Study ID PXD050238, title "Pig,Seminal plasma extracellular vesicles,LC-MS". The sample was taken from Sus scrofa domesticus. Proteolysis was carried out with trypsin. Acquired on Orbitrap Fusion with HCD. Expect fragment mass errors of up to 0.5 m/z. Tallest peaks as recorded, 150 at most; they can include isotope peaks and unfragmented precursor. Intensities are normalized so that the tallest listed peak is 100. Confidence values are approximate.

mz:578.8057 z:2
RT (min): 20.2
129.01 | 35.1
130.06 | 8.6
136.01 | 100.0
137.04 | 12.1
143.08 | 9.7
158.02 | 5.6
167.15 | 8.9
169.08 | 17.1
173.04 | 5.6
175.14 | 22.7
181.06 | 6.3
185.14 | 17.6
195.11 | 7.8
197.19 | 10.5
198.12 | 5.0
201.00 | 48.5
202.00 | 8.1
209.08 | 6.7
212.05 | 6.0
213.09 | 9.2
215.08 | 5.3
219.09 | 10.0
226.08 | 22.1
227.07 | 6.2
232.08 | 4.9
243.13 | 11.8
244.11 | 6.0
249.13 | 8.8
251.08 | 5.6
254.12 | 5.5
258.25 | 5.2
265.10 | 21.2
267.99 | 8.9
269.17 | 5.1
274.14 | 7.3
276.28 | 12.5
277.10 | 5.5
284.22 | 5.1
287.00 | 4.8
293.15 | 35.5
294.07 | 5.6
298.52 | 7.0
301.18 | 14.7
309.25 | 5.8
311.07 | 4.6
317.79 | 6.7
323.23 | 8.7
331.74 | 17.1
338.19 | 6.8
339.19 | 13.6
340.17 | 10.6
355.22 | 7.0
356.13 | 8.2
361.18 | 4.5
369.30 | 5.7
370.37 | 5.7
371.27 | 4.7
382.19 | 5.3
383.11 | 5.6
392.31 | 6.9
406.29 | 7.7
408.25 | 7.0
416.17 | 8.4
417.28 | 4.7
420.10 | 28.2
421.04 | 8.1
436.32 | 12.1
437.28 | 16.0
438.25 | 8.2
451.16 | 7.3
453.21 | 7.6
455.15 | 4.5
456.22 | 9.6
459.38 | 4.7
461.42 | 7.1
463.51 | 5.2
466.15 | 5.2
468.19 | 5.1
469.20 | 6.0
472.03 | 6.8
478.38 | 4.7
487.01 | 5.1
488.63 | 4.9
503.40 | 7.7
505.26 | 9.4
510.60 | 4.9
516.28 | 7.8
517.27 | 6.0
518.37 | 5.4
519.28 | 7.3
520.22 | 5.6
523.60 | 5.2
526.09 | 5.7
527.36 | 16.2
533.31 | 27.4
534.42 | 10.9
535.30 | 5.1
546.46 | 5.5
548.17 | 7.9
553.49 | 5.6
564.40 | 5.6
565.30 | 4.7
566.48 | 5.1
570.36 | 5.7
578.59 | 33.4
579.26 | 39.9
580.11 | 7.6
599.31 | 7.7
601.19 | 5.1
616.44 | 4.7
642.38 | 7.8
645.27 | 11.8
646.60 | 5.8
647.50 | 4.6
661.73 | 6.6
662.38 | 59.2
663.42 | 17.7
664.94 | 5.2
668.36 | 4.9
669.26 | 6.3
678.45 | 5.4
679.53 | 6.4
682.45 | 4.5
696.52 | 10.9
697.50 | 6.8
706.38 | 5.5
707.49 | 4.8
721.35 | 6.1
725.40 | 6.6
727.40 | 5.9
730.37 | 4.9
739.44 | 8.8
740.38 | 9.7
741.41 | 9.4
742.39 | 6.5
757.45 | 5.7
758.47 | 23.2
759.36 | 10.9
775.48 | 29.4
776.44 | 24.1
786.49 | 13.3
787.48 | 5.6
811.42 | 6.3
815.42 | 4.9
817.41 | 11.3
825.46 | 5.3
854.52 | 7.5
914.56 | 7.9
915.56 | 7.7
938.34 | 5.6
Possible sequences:
* KNPPPQIYEA (confidence 99%)
Calculated monoisotopic mass: 1155.5924 Da | Precursor mass error: +3.8 ppm | Matched intensity: 25% | Bond coverage: 6 of 9 | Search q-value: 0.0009 | Organism: Sus scrofa | Residues whose order the peaks leave open: K1-N2, P5-Q6, E9-A10
Interpreted peaks: 219.09 y2, 382.19 y3, 817.41 y7, 914.56 y8, 243.13 b2, 437.28 b4, 662.38 b6, 775.48 b7, 226.08 b2-NH3, 323.23 b3-NH3, 420.10 b4-NH3, 516.28 b5-H2O, 645.27 b6-NH3, 757.45 b7-H2O, 758.47 b7-NH3, 136.01 imm Y, 421.04 b4-NH3 isotope, 663.42 b6 isotope, 759.36 b7-NH3 isotope